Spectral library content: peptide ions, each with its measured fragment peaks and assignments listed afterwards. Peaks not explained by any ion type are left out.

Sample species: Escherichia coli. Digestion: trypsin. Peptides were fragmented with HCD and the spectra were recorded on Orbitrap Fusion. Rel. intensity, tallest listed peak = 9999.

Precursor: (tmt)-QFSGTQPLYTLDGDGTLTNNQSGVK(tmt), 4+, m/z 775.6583
- 120.081|970 (Imm-F)
- 136.075|2566 (Imm-Y)
- 358.235|1111 (b1)
- 376.282|9743 (y1)
- 475.351|2373 (y2)
- 505.302|2008 (b2)
- 532.372|4984 (y3)
- 592.335|1274 (b3)
- 619.403|5286 (y4)
- 649.357|2011 (b4)
- 732.393|2123 (b5-H2O)
- 747.463|1396 (y5)
- 750.404|2047 (b5)
- 850.474|1386 (a6)
- 860.449|1588 (b6-H2O)
- 878.462|9999 (b6)
- 975.548|1221 (y7)
- 1059.563|1229 (y8-NH3)
- 1060.603|874 (a8)
- 1076.593|1221 (y8)
- 1088.600|2747 (b8)
Est. probability: 0.99

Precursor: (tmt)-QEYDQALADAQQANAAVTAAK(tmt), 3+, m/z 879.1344
- 159.076|331 (internal AD-CO)
- 185.128|505 (internal AL)
- 186.087|1238 (internal AN)
- 187.071|1075 (internal AD)
- 200.102|1695 (internal QA)
- 244.092|452 (internal DQ)
- 257.124|2189 (internal QQ)
- 258.108|367 (internal ADA)
- 300.155|1056 (internal LAD)
- 314.145|387 (internal QAN)
- 315.129|698 (internal DQA)
- 328.161|958 (internal AQQ)
- 358.235|1043 (b1)
- 371.191|518 (internal ALAD)
- 376.281|6030 (y1)
- 385.183|481 (internal QANA)
- 447.318|6483 (y2)
- 487.277|2095 (b2)
- 518.355|5241 (y3)
- 619.402|9999 (y4)
- 650.339|1573 (b3)
- 700.457|328 (y5-H2O)
- 718.471|5327 (y5)
- 765.366|4542 (b4)
- 789.508|4495 (y6)
- 860.544|1917 (y7)
- 865.428|516 (a5)
- 893.424|3813 (b5)
- 936.465|544 (a6)
- 947.435|309 (b6-NH3)
- 957.563|345 (y8-NH3)
- 964.461|9533 (b6)
- 974.586|2256 (y8)
- 1045.624|1796 (y9)
- 1049.547|850 (a7)
- 1077.545|4680 (b7)
- 1148.581|2903 (b8)
- 1156.659|306 (y10-NH3)
- 1157.661|335 (y10-NH3 isotope)
- 1173.681|669 (y10)
- 1263.608|3912 (b9)
- 1334.645|2280 (b10)
- 1462.701|1041 (b11)
- 1463.706|1227 (b11 isotope)
Est. probability: 0.99